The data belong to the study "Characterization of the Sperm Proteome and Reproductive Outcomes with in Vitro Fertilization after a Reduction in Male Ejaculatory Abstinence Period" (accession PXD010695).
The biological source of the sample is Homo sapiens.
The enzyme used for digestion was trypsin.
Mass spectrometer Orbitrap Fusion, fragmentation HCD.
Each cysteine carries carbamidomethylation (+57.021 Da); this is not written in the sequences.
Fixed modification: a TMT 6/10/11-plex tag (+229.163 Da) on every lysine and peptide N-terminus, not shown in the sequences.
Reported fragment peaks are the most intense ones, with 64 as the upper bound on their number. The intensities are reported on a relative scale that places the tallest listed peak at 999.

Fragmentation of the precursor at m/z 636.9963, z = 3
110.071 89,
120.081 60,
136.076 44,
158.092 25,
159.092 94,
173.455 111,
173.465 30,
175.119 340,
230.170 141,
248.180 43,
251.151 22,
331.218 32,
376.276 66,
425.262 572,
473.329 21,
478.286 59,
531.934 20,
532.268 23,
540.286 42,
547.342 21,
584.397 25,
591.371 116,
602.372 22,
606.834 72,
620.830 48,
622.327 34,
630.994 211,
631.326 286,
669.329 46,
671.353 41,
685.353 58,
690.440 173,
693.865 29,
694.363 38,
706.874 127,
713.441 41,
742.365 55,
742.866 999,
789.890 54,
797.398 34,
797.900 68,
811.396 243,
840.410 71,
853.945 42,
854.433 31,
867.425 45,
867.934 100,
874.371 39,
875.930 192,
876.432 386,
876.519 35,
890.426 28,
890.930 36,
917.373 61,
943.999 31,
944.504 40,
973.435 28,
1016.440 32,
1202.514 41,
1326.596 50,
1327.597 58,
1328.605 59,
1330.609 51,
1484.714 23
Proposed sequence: TFLVWVNEEDHLR + a sodium ion in place of a proton (+21.982 Da) (site open), good, 90%
Precursor neutral mass: 1907.967 Da
Annotation:
y1	175.119
y3	425.262
y4	540.286
y5	669.329
y12(2+)	789.890
b1	331.218
b2	478.286
b3	591.371
b4	690.440
b5	876.519
b10	1484.714
b11(2+)	811.396
b12(2+)	867.934
y1-17	158.092
y7-17	917.373
y8-17	1016.440
y9-17	1202.514
parent-18(3+)	630.994
parent-17(3+)	631.326
int HL	251.151
imm(H)	110.071
imm(F)	120.081
imm(W)	159.092
intact tag	230.170